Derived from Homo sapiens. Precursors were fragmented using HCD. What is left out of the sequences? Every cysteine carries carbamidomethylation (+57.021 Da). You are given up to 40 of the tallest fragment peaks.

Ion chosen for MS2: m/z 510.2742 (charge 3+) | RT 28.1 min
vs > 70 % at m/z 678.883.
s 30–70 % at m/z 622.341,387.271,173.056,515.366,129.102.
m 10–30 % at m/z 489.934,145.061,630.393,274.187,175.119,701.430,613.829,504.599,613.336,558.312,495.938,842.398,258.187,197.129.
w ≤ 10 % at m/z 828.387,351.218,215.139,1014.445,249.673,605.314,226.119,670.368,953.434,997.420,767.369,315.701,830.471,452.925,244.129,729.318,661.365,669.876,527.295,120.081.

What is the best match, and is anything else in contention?
[+43.0058]-ELQREEADKLVR (99%)

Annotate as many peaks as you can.
145.061 a1, 173.056 b1, 175.119 y1, 244.129 int. DK, 249.673 y4-NH3^2, 258.187 y4^2, 274.187 y2, 315.701 y5^2, 351.218 y6^2, 387.271 y3, 452.925 y11^3, 504.599 p-NH3^3, 515.366 y4, 527.295 int. LQRE, 558.312 y9^2, 613.336 y10-H2O^2, 613.829 y10-NH3^2, 622.341 y10^2, 630.393 y5, 669.876 y11-H2O^2, 670.368 y11-NH3^2, 678.883 y11^2, 701.430 y6, 828.387 b6, 830.471 y7, 997.420 b8-NH3, 1014.445 b8